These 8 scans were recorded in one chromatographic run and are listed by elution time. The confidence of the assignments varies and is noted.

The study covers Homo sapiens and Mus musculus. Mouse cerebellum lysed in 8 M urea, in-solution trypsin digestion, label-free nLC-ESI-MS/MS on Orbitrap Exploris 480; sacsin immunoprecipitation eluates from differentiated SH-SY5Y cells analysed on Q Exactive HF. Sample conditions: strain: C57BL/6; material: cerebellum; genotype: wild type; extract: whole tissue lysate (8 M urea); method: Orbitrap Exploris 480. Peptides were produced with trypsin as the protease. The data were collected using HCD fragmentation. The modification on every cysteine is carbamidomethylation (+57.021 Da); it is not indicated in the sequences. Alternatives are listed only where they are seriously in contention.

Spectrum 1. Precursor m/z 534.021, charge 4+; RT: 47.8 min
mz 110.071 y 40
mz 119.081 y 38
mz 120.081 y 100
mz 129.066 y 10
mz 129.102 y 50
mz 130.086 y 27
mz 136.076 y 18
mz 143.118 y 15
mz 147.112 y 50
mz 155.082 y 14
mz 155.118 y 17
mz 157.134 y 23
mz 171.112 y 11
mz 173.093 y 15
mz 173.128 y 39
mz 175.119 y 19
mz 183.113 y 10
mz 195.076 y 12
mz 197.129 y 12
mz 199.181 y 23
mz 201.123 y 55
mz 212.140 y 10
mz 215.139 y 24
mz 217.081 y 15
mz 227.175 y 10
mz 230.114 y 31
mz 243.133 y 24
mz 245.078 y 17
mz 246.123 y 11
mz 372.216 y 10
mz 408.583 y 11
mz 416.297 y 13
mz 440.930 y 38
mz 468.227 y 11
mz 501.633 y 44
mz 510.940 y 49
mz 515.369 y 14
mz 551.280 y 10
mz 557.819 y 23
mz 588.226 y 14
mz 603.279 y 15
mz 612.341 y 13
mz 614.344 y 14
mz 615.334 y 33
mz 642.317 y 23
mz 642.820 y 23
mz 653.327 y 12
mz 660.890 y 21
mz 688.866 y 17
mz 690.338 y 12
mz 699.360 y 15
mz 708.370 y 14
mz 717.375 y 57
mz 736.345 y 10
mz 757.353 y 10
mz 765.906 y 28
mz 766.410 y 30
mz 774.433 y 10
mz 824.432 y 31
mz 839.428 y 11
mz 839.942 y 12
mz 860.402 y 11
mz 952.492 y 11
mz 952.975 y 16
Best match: GT(-18.01)VTDFPGFDGRADAEVLRK
Match confidence: very low, 15%
Lower-ranked matches: GTVT(-18.01)DFPGFDGRADAEVLRK [very low, 15%]; GTVTD(-18.01)FPGFDGRADAEVLRK [very low, 5%]
Explained peaks (best match):
mz 110.071 y 40 label unknown
mz 119.081 y 38 label unknown
mz 120.081 y 100 label Imm-F
mz 129.066 y 10 label unknown
mz 129.102 y 50 label y1-18
mz 130.086 y 27 label y1-17
mz 136.076 y 18 label unknown
mz 143.118 y 15 label unknown
mz 147.112 y 50 label y1
mz 155.082 y 14 label unknown
mz 155.118 y 17 label unknown
mz 157.134 y 23 label unknown
mz 171.112 y 11 label unknown
mz 173.093 y 15 label unknown
mz 173.128 y 39 label unknown
mz 175.119 y 19 label unknown
mz 183.113 y 10 label unknown
mz 195.076 y 12 label unknown
mz 197.129 y 12 label unknown
mz 199.181 y 23 label unknown
mz 201.123 y 55 label unknown
mz 212.140 y 10 label a3
mz 215.139 y 24 label unknown
mz 217.081 y 15 label unknown
mz 227.175 y 10 label unknown
mz 230.114 y 31 label unknown
mz 243.133 y 24 label unknown
mz 245.078 y 17 label unknown
mz 246.123 y 11 label unknown
mz 372.216 y 10 label y10(3+)
mz 408.583 y 11 label unknown
mz 416.297 y 13 label y3
mz 440.930 y 38 label unknown
mz 468.227 y 11 label unknown
mz 501.633 y 44 label unknown
mz 510.940 y 49 label y14(3+)
mz 515.369 y 14 label y4
mz 551.280 y 10 label unknown
mz 557.819 y 23 label y10(2+)
mz 588.226 y 14 label unknown
mz 603.279 y 15 label b6
mz 612.341 y 13 label unknown
mz 614.344 y 14 label unknown
mz 615.334 y 33 label y11(2+)
mz 642.317 y 23 label unknown
mz 642.820 y 23 label unknown
mz 653.327 y 12 label unknown
mz 660.890 y 21 label unknown
mz 688.866 y 17 label y12(2+)
mz 690.338 y 12 label unknown
mz 699.360 y 15 label unknown
mz 708.370 y 14 label y13-18(2+)
mz 717.375 y 57 label y13(2+)
mz 736.345 y 10 label unknown
mz 757.353 y 10 label b8
mz 765.906 y 28 label y14(2+)
mz 766.410 y 30 label y14(2+) 13C
mz 774.433 y 10 label unknown
mz 824.432 y 31 label unknown
mz 839.428 y 11 label y15(2+)
mz 839.942 y 12 label unknown
mz 860.402 y 11 label unknown
mz 952.492 y 11 label unknown
mz 952.975 y 16 label unknown

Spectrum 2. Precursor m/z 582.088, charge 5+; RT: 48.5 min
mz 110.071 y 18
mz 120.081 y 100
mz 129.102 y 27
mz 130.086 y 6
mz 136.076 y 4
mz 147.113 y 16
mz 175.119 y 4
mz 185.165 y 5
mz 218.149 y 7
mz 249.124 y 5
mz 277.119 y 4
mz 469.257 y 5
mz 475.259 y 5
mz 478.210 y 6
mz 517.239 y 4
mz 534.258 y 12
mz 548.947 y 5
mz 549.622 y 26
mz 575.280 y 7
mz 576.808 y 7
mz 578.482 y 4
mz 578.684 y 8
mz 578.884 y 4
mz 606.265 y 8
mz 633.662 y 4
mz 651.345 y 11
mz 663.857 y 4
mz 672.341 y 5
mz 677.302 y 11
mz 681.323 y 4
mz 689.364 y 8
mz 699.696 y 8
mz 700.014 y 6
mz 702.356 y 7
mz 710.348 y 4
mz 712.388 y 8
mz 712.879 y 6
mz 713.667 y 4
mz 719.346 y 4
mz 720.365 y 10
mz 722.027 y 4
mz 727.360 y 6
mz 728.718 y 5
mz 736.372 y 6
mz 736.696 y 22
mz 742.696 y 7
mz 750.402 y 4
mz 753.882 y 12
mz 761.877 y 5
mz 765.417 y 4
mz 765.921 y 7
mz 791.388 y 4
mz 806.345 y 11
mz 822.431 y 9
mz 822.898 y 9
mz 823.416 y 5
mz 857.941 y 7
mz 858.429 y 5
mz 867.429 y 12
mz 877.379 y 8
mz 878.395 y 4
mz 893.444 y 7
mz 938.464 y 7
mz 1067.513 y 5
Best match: KFEEFQ(-17.03)TDLAAHEERVNEVSQFAAK
Match confidence: very low, 35%
Explained peaks:
mz 110.071 y 18 label Imm-H
mz 120.081 y 100 label Imm-F
mz 129.102 y 27 label y1-18
mz 130.086 y 6 label y1-17
mz 136.076 y 4 label unknown
mz 147.113 y 16 label y1
mz 175.119 y 4 label unknown
mz 185.165 y 5 label unknown
mz 218.149 y 7 label y2
mz 249.124 y 5 label internal FE-28
mz 277.119 y 4 label internal FE
mz 469.257 y 5 label unknown
mz 475.259 y 5 label unknown
mz 478.210 y 6 label unknown
mz 517.239 y 4 label unknown
mz 534.258 y 12 label b4
mz 548.947 y 5 label unknown
mz 549.622 y 26 label unknown
mz 575.280 y 7 label unknown
mz 576.808 y 7 label unknown
mz 578.482 y 4 label prec-18(5+)
mz 578.684 y 8 label prec-17(5+)
mz 578.884 y 4 label prec-17(5+) 13C
mz 606.265 y 8 label unknown
mz 633.662 y 4 label y17(3+)
mz 651.345 y 11 label y6
mz 663.857 y 4 label unknown
mz 672.341 y 5 label unknown
mz 677.302 y 11 label unknown
mz 681.323 y 4 label b5
mz 689.364 y 8 label y12(2+)
mz 699.696 y 8 label unknown
mz 700.014 y 6 label unknown
mz 702.356 y 7 label unknown
mz 710.348 y 4 label unknown
mz 712.388 y 8 label unknown
mz 712.879 y 6 label unknown
mz 713.667 y 4 label unknown
mz 719.346 y 4 label unknown
mz 720.365 y 10 label unknown
mz 722.027 y 4 label unknown
mz 727.360 y 6 label unknown
mz 728.718 y 5 label unknown
mz 736.372 y 6 label unknown
mz 736.696 y 22 label unknown
mz 742.696 y 7 label y20(3+)
mz 750.402 y 4 label unknown
mz 753.882 y 12 label y13(2+)
mz 761.877 y 5 label unknown
mz 765.417 y 4 label unknown
mz 765.921 y 7 label unknown
mz 791.388 y 4 label unknown
mz 806.345 y 11 label unknown
mz 822.431 y 9 label unknown
mz 822.898 y 9 label unknown
mz 823.416 y 5 label unknown
mz 857.941 y 7 label unknown
mz 858.429 y 5 label unknown
mz 867.429 y 12 label unknown
mz 877.379 y 8 label unknown
mz 878.395 y 4 label unknown
mz 893.444 y 7 label y16(2+)
mz 938.464 y 7 label unknown
mz 1067.513 y 5 label unknown

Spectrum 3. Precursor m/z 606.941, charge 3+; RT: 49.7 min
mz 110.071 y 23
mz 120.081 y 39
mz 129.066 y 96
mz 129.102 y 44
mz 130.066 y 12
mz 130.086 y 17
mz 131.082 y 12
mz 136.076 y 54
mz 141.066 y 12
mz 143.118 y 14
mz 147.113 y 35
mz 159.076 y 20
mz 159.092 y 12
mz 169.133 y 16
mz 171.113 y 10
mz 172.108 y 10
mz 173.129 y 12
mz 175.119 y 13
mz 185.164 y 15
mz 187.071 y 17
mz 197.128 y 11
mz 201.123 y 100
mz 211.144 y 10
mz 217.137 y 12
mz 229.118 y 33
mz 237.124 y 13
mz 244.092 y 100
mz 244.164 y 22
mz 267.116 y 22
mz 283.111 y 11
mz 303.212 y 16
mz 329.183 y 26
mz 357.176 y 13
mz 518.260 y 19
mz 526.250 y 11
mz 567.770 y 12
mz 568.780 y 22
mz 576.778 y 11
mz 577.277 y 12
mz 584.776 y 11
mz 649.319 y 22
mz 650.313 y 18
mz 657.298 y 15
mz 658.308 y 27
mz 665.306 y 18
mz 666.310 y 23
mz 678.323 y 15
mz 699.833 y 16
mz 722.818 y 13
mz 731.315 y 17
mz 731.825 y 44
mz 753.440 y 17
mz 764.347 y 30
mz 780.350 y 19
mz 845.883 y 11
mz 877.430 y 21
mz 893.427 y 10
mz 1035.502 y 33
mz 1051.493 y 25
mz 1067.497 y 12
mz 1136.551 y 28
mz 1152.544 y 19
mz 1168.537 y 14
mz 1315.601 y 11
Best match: GADIM(+31.99)YTGTLDCWRK
Match confidence: fairly high, 85%
Explained intensity: 60%; Order not shown by the fragments: G1-A2, G8-T9, C12-W13
Explained peaks:
mz 110.071 y 23 label unknown
mz 120.081 y 39 label unknown
mz 129.066 y 96 label b2
mz 129.102 y 44 label y1-18
mz 130.066 y 12 label unknown
mz 130.086 y 17 label y1-17
mz 131.082 y 12 label internal TG-28
mz 136.076 y 54 label Imm-Y
mz 141.066 y 12 label internal TG-18
mz 143.118 y 14 label unknown
mz 147.113 y 35 label y1
mz 159.076 y 20 label internal TG
mz 159.092 y 12 label Imm-W
mz 169.133 y 16 label unknown
mz 171.113 y 10 label unknown
mz 172.108 y 10 label unknown
mz 173.129 y 12 label unknown
mz 175.119 y 13 label unknown
mz 185.164 y 15 label unknown
mz 187.071 y 17 label internal AD
mz 197.128 y 11 label unknown
mz 201.123 y 100 label internal DI-28
mz 211.144 y 10 label unknown
mz 217.137 y 12 label unknown
mz 229.118 y 33 label internal DI
mz 237.124 y 13 label unknown
mz 244.092 y 100 label b3
mz 244.164 y 22 label unknown
mz 267.116 y 22 label unknown
mz 283.111 y 11 label unknown
mz 303.212 y 16 label y2
mz 329.183 y 26 label a4
mz 357.176 y 13 label b4
mz 518.260 y 19 label y8(2+)
mz 526.250 y 11 label unknown
mz 567.770 y 12 label unknown
mz 568.780 y 22 label y9(2+)
mz 576.778 y 11 label unknown
mz 577.277 y 12 label unknown
mz 584.776 y 11 label unknown
mz 649.319 y 22 label y4
mz 650.313 y 18 label y10(2+)
mz 657.298 y 15 label unknown
mz 658.308 y 27 label unknown
mz 665.306 y 18 label unknown
mz 666.310 y 23 label unknown
mz 678.323 y 15 label unknown
mz 699.833 y 16 label unknown
mz 722.818 y 13 label y11-18(2+)
mz 731.315 y 17 label unknown
mz 731.825 y 44 label y11(2+)
mz 753.440 y 17 label unknown
mz 764.347 y 30 label y5
mz 780.350 y 19 label unknown
mz 845.883 y 11 label y13(2+)
mz 877.430 y 21 label y6
mz 893.427 y 10 label unknown
mz 1035.502 y 33 label y8
mz 1051.493 y 25 label unknown
mz 1067.497 y 12 label unknown
mz 1136.551 y 28 label y9
mz 1152.544 y 19 label unknown
mz 1168.537 y 14 label unknown
mz 1315.601 y 11 label unknown

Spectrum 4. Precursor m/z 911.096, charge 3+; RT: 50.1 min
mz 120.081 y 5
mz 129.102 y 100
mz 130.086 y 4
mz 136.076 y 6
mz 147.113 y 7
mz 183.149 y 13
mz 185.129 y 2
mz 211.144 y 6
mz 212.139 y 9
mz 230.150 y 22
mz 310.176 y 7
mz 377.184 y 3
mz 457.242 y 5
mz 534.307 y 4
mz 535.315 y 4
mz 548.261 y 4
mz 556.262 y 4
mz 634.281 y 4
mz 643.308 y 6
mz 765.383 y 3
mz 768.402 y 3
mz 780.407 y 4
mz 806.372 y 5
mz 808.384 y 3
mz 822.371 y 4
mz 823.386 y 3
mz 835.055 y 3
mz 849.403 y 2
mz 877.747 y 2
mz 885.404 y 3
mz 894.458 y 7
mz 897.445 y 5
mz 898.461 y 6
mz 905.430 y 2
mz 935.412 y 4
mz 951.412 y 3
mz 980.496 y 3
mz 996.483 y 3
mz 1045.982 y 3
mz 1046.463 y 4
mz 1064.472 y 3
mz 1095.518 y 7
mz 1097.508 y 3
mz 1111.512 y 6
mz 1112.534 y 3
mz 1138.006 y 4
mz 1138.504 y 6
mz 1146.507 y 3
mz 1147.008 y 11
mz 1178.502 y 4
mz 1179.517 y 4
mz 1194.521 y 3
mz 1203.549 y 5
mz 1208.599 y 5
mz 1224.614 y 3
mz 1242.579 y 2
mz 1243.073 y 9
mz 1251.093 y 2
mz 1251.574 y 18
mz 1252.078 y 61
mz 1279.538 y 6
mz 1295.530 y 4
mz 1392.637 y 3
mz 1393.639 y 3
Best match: TKPIWTRN(+0.98)PDDITQEEYGEFYK
Match confidence: low, 50%
Lower-ranked matches: TKPIWTRNPDDITQ(+0.98)EEYGEFYK [very low, 25%]
Explained peaks (best match):
mz 120.081 y 5 label Imm-F
mz 129.102 y 100 label y1-18
mz 130.086 y 4 label y1-17
mz 136.076 y 6 label Imm-Y
mz 147.113 y 7 label y1
mz 183.149 y 13 label unknown
mz 185.129 y 2 label unknown
mz 211.144 y 6 label unknown
mz 212.139 y 9 label b2-18
mz 230.150 y 22 label b2
mz 310.176 y 7 label y2
mz 377.184 y 3 label unknown
mz 457.242 y 5 label y3
mz 534.307 y 4 label unknown
mz 535.315 y 4 label unknown
mz 548.261 y 4 label unknown
mz 556.262 y 4 label unknown
mz 634.281 y 4 label unknown
mz 643.308 y 6 label y5
mz 765.383 y 3 label unknown
mz 768.402 y 3 label unknown
mz 780.407 y 4 label unknown
mz 806.372 y 5 label y6
mz 808.384 y 3 label unknown
mz 822.371 y 4 label unknown
mz 823.386 y 3 label unknown
mz 835.055 y 3 label unknown
mz 849.403 y 2 label unknown
mz 877.747 y 2 label unknown
mz 885.404 y 3 label unknown
mz 894.458 y 7 label unknown
mz 897.445 y 5 label unknown
mz 898.461 y 6 label unknown
mz 905.430 y 2 label prec-17(3+)
mz 935.412 y 4 label y7
mz 951.412 y 3 label unknown
mz 980.496 y 3 label unknown
mz 996.483 y 3 label unknown
mz 1045.982 y 3 label unknown
mz 1046.463 y 4 label unknown
mz 1064.472 y 3 label unknown
mz 1095.518 y 7 label unknown
mz 1097.508 y 3 label unknown
mz 1111.512 y 6 label unknown
mz 1112.534 y 3 label unknown
mz 1138.006 y 4 label unknown
mz 1138.504 y 6 label unknown
mz 1146.507 y 3 label y18(2+)
mz 1147.008 y 11 label unknown
mz 1178.502 y 4 label unknown
mz 1179.517 y 4 label unknown
mz 1194.521 y 3 label unknown
mz 1203.549 y 5 label unknown
mz 1208.599 y 5 label unknown
mz 1224.614 y 3 label unknown
mz 1242.579 y 2 label y20-18(2+)
mz 1243.073 y 9 label y20-17(2+)
mz 1251.093 y 2 label unknown
mz 1251.574 y 18 label y20(2+)
mz 1252.078 y 61 label unknown
mz 1279.538 y 6 label unknown
mz 1295.530 y 4 label unknown
mz 1392.637 y 3 label unknown
mz 1393.639 y 3 label unknown

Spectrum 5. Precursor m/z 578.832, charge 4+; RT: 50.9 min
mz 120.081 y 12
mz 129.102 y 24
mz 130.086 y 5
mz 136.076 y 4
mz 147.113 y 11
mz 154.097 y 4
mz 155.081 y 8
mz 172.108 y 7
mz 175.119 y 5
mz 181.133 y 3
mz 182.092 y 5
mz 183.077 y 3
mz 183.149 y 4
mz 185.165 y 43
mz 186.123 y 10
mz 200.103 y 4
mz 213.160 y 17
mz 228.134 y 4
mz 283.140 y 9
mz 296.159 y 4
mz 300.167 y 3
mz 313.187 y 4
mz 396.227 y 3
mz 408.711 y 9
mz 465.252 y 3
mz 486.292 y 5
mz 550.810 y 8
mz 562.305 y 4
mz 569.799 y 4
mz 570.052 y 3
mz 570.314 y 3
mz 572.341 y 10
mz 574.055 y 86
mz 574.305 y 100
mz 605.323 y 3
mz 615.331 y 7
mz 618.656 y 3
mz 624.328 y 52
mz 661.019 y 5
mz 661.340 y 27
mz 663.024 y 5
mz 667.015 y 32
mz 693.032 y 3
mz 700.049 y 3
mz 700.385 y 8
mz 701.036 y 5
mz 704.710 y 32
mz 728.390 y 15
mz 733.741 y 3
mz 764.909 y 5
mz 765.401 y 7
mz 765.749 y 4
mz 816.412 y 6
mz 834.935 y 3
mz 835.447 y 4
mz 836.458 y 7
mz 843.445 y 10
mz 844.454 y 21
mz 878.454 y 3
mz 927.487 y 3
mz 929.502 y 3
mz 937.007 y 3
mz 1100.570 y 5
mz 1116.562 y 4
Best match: LVINGKP(+15.99)ITIFQERDPTNIK
Match confidence: very low, 35%
Explained peaks:
mz 120.081 y 12 label Imm-F
mz 129.102 y 24 label y1-18
mz 130.086 y 5 label y1-17
mz 136.076 y 4 label unknown
mz 147.113 y 11 label y1
mz 154.097 y 4 label unknown
mz 155.081 y 8 label unknown
mz 172.108 y 7 label unknown
mz 175.119 y 5 label unknown
mz 181.133 y 3 label unknown
mz 182.092 y 5 label unknown
mz 183.077 y 3 label unknown
mz 183.149 y 4 label unknown
mz 185.165 y 43 label a2
mz 186.123 y 10 label unknown
mz 200.103 y 4 label unknown
mz 213.160 y 17 label b2
mz 228.134 y 4 label unknown
mz 283.140 y 9 label unknown
mz 296.159 y 4 label unknown
mz 300.167 y 3 label internal NGK
mz 313.187 y 4 label unknown
mz 396.227 y 3 label unknown
mz 408.711 y 9 label unknown
mz 465.252 y 3 label unknown
mz 486.292 y 5 label unknown
mz 550.810 y 8 label unknown
mz 562.305 y 4 label unknown
mz 569.799 y 4 label unknown
mz 570.052 y 3 label unknown
mz 570.314 y 3 label unknown
mz 572.341 y 10 label y5
mz 574.055 y 86 label unknown
mz 574.305 y 100 label unknown
mz 605.323 y 3 label unknown
mz 615.331 y 7 label unknown
mz 618.656 y 3 label unknown
mz 624.328 y 52 label y10(2+)
mz 661.019 y 5 label unknown
mz 661.340 y 27 label unknown
mz 663.024 y 5 label y17(3+)
mz 667.015 y 32 label unknown
mz 693.032 y 3 label unknown
mz 700.049 y 3 label unknown
mz 700.385 y 8 label unknown
mz 701.036 y 5 label unknown
mz 704.710 y 32 label unknown
mz 728.390 y 15 label unknown
mz 733.741 y 3 label y19(3+)
mz 764.909 y 5 label unknown
mz 765.401 y 7 label unknown
mz 765.749 y 4 label unknown
mz 816.412 y 6 label unknown
mz 834.935 y 3 label unknown
mz 835.447 y 4 label y14-18(2+)
mz 836.458 y 7 label unknown
mz 843.445 y 10 label unknown
mz 844.454 y 21 label y14(2+)
mz 878.454 y 3 label unknown
mz 927.487 y 3 label unknown
mz 929.502 y 3 label unknown
mz 937.007 y 3 label y16(2+)
mz 1100.570 y 5 label y9
mz 1116.562 y 4 label unknown

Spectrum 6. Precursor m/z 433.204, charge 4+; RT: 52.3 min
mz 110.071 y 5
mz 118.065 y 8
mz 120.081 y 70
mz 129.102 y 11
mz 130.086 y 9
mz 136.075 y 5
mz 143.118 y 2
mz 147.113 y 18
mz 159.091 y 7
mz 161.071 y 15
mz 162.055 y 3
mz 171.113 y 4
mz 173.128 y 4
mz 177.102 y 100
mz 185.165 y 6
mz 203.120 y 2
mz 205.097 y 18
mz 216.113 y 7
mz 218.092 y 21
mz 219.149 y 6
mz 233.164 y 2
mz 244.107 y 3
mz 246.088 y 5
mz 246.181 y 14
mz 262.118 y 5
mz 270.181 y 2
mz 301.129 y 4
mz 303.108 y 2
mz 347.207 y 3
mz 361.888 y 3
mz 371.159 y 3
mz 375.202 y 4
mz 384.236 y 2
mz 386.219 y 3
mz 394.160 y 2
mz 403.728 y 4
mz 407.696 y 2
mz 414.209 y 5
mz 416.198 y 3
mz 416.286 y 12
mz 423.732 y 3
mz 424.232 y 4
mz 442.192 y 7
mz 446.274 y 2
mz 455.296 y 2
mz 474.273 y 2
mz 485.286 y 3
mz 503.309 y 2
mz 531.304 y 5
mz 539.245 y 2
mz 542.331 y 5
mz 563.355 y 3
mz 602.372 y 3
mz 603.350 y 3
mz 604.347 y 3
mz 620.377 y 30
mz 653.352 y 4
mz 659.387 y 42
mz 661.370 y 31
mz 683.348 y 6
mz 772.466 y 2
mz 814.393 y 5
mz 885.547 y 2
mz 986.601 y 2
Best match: PSADAPMFVMGVNHEK
Match confidence: medium, 65%
Explained peaks:
mz 110.071 y 5 label Imm-H
mz 118.065 y 8 label unknown
mz 120.081 y 70 label Imm-F
mz 129.102 y 11 label y1-18
mz 130.086 y 9 label y1-17
mz 136.075 y 5 label unknown
mz 143.118 y 2 label unknown
mz 147.113 y 18 label y1
mz 159.091 y 7 label unknown
mz 161.071 y 15 label unknown
mz 162.055 y 3 label unknown
mz 171.113 y 4 label unknown
mz 173.128 y 4 label unknown
mz 177.102 y 100 label unknown
mz 185.165 y 6 label unknown
mz 203.120 y 2 label unknown
mz 205.097 y 18 label unknown
mz 216.113 y 7 label unknown
mz 218.092 y 21 label unknown
mz 219.149 y 6 label unknown
mz 233.164 y 2 label unknown
mz 244.107 y 3 label unknown
mz 246.088 y 5 label unknown
mz 246.181 y 14 label unknown
mz 262.118 y 5 label unknown
mz 270.181 y 2 label unknown
mz 301.129 y 4 label unknown
mz 303.108 y 2 label unknown
mz 347.207 y 3 label unknown
mz 361.888 y 3 label unknown
mz 371.159 y 3 label b4
mz 375.202 y 4 label unknown
mz 384.236 y 2 label unknown
mz 386.219 y 3 label unknown
mz 394.160 y 2 label unknown
mz 403.728 y 4 label unknown
mz 407.696 y 2 label y7(2+)
mz 414.209 y 5 label unknown
mz 416.198 y 3 label unknown
mz 416.286 y 12 label unknown
mz 423.732 y 3 label unknown
mz 424.232 y 4 label unknown
mz 442.192 y 7 label b5
mz 446.274 y 2 label unknown
mz 455.296 y 2 label unknown
mz 474.273 y 2 label unknown
mz 485.286 y 3 label unknown
mz 503.309 y 2 label unknown
mz 531.304 y 5 label unknown
mz 539.245 y 2 label b6
mz 542.331 y 5 label unknown
mz 563.355 y 3 label unknown
mz 602.372 y 3 label unknown
mz 603.350 y 3 label unknown
mz 604.347 y 3 label unknown
mz 620.377 y 30 label unknown
mz 653.352 y 4 label unknown
mz 659.387 y 42 label unknown
mz 661.370 y 31 label unknown
mz 683.348 y 6 label y6
mz 772.466 y 2 label unknown
mz 814.393 y 5 label y7
mz 885.547 y 2 label unknown
mz 986.601 y 2 label unknown

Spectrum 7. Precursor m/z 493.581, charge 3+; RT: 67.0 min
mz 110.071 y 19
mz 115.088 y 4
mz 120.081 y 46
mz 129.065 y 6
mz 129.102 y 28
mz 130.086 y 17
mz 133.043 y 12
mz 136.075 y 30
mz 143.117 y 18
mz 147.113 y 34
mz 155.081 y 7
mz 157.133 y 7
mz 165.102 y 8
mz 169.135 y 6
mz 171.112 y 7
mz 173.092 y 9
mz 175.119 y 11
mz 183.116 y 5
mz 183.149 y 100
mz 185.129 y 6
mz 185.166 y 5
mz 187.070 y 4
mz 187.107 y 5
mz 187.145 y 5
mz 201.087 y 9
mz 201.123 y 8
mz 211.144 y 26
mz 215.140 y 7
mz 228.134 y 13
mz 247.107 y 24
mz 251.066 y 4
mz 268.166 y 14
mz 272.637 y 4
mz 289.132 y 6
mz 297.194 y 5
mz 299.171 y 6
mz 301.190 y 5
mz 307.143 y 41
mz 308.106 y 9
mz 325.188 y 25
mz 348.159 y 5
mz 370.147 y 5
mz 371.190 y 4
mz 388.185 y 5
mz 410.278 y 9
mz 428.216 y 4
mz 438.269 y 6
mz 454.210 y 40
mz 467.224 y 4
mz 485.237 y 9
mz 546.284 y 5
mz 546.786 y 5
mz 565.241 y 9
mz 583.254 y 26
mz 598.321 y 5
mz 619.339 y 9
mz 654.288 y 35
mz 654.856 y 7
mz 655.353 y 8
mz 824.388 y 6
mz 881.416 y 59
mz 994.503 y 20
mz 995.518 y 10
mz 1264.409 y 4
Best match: (-18.01)-EYLPIGGLAEFCK
Match confidence: medium, 70%
Explained peaks:
mz 110.071 y 19 label unknown
mz 115.088 y 4 label unknown
mz 120.081 y 46 label Imm-F
mz 129.065 y 6 label unknown
mz 129.102 y 28 label y1-18
mz 130.086 y 17 label y1-17
mz 133.043 y 12 label Imm-C(cam)
mz 136.075 y 30 label Imm-Y
mz 143.117 y 18 label internal IG-28
mz 147.113 y 34 label y1
mz 155.081 y 7 label unknown
mz 157.133 y 7 label internal LA-28
mz 165.102 y 8 label unknown
mz 169.135 y 6 label unknown
mz 171.112 y 7 label internal IG
mz 173.092 y 9 label internal AE-28
mz 175.119 y 11 label unknown
mz 183.116 y 5 label unknown
mz 183.149 y 100 label internal LP-28
mz 185.129 y 6 label internal LA
mz 185.166 y 5 label unknown
mz 187.070 y 4 label unknown
mz 187.107 y 5 label unknown
mz 187.145 y 5 label unknown
mz 201.087 y 9 label internal AE
mz 201.123 y 8 label unknown
mz 211.144 y 26 label internal LP
mz 215.140 y 7 label unknown
mz 228.134 y 13 label internal IGG
mz 247.107 y 24 label a2
mz 251.066 y 4 label unknown
mz 268.166 y 14 label internal PIG
mz 272.637 y 4 label unknown
mz 289.132 y 6 label y2-18
mz 297.194 y 5 label unknown
mz 299.171 y 6 label internal GGLA
mz 301.190 y 5 label unknown
mz 307.143 y 41 label y2
mz 308.106 y 9 label internal FC
mz 325.188 y 25 label internal PIGG
mz 348.159 y 5 label unknown
mz 370.147 y 5 label unknown
mz 371.190 y 4 label internal GLAE
mz 388.185 y 5 label b3
mz 410.278 y 9 label unknown
mz 428.216 y 4 label unknown
mz 438.269 y 6 label internal PIGGL
mz 454.210 y 40 label y3
mz 467.224 y 4 label b4-18
mz 485.237 y 9 label b4
mz 546.284 y 5 label y10(2+)
mz 546.786 y 5 label y10(2+) 13C
mz 565.241 y 9 label y4-18
mz 583.254 y 26 label y4
mz 598.321 y 5 label b5
mz 619.339 y 9 label unknown
mz 654.288 y 35 label y5
mz 654.856 y 7 label unknown
mz 655.353 y 8 label b6
mz 824.388 y 6 label y7
mz 881.416 y 59 label y8
mz 994.503 y 20 label y9
mz 995.518 y 10 label unknown
mz 1264.409 y 4 label unknown

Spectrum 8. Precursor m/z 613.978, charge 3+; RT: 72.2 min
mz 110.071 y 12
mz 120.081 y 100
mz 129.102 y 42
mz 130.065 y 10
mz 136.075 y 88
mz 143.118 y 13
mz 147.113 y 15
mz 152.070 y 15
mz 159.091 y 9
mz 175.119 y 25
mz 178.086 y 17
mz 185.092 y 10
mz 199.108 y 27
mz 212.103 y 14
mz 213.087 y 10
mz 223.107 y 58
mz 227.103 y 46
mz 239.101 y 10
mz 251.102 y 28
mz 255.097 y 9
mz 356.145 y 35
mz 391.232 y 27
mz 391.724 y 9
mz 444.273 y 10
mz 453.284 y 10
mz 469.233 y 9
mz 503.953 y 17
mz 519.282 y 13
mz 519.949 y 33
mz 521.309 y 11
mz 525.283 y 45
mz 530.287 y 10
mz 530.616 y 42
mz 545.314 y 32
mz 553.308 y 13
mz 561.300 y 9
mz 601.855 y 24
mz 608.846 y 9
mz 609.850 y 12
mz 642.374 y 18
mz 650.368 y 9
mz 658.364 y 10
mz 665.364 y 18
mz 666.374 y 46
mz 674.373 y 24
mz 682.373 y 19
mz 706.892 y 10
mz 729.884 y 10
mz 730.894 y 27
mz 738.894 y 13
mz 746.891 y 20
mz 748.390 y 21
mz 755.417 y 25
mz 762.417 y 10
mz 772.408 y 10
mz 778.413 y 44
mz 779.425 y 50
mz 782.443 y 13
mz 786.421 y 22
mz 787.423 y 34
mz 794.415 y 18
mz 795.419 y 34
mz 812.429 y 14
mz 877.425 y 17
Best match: unknown